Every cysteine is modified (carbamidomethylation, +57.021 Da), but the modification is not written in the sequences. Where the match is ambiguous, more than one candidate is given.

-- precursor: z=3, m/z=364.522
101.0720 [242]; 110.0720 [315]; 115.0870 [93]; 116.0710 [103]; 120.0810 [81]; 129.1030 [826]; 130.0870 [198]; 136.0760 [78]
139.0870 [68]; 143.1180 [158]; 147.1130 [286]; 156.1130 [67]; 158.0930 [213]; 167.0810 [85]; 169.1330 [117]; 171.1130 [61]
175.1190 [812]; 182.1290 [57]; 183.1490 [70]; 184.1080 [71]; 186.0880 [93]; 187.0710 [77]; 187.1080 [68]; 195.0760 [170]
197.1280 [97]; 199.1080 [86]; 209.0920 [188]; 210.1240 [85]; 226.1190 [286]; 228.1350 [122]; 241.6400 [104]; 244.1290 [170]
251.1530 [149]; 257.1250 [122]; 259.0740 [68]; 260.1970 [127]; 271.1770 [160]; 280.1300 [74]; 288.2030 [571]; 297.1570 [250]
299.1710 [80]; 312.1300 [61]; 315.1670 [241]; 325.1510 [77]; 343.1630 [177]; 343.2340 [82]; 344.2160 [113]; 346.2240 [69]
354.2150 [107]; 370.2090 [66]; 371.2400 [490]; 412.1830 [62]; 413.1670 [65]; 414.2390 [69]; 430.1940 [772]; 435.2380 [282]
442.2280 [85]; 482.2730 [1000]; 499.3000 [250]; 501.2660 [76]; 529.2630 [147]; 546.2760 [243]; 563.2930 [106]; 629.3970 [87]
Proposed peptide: DKADVQM[+15.9949]LR
Probability correct: 0.99
Modifications: oxidation on M7; Chemical formula: C44H78N14O16S; Calculated monoisotopic mass: 1090.5441 Da; Intensity explained: 47%; Backbone bonds with an ion: 7 of 8; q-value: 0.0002; Source protein: 4-amino-5-hydroxymethyl-2-methylpyrimidine phosphate synthase (nmt-1, A7UXC1); Location: 178-186; Neutral mass: 1090.544 Da; Residues whose order the peaks leave open: D1-K2
Fragment ions:
101.0720 [242] <imm Q>; 110.0720 [315] <n/a>; 115.0870 [93] <n/a>; 116.0710 [103] <n/a>; 120.0810 [81] <n/a>; 129.1030 [826] <n/a>; 130.0870 [198] <n/a>; 136.0760 [78] <n/a>
139.0870 [68] <n/a>; 143.1180 [158] <n/a>; 147.1130 [286] <n/a>; 156.1130 [67] <n/a>; 158.0930 [213] <y1-17>; 167.0810 [85] <n/a>; 169.1330 [117] <n/a>; 171.1130 [61] <n/a>
175.1190 [812] <y1>; 182.1290 [57] <n/a>; 183.1490 [70] <n/a>; 184.1080 [71] <n/a>; 186.0880 [93] <n/a>; 187.0710 [77] <n/a>; 187.1080 [68] <n/a>; 195.0760 [170] <n/a>
197.1280 [97] <n/a>; 199.1080 [86] <n/a>; 209.0920 [188] <n/a>; 210.1240 [85] <n/a>; 226.1190 [286] <b2-18>; 228.1350 [122] <n/a>; 241.6400 [104] <n/a>; 244.1290 [170] <b2>
251.1530 [149] <n/a>; 257.1250 [122] <n/a>; 259.0740 [68] <n/a>; 260.1970 [127] <n/a>; 271.1770 [160] <y2-17>; 280.1300 [74] <n/a>; 288.2030 [571] <y2>; 297.1570 [250] <b3-18>
299.1710 [80] <n/a>; 312.1300 [61] <n/a>; 315.1670 [241] <b3>; 325.1510 [77] <n/a>; 343.1630 [177] <int DVQ>; 343.2340 [82] <n/a>; 344.2160 [113] <n/a>; 346.2240 [69] <n/a>
354.2150 [107] <n/a>; 370.2090 [66] <n/a>; 371.2400 [490] <y3-64>; 412.1830 [62] <b4-18>; 413.1670 [65] <b4-17>; 414.2390 [69] <n/a>; 430.1940 [772] <b4>; 435.2380 [282] <y3>
442.2280 [85] <n/a>; 482.2730 [1000] <n/a>; 499.3000 [250] <y4-64>; 501.2660 [76] <a5>; 529.2630 [147] <b5>; 546.2760 [243] <y4-17>; 563.2930 [106] <y4>; 629.3970 [87] <n/a>

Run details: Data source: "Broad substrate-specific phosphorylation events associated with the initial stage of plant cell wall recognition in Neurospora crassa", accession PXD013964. The sample was obtained from Neurospora crassa. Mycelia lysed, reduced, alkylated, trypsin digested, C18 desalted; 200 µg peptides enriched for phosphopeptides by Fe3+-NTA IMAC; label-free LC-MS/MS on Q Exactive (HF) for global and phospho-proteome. Conditions of this sample: strain: FGSC 2489; genotype: wild type; medium: Vogel's salts, pre-grown on 2% sucrose; treatment: D-galacturonic acid + L-rhamnose; dose: 1 mM each; time: 2 minute. The protease used was trypsin.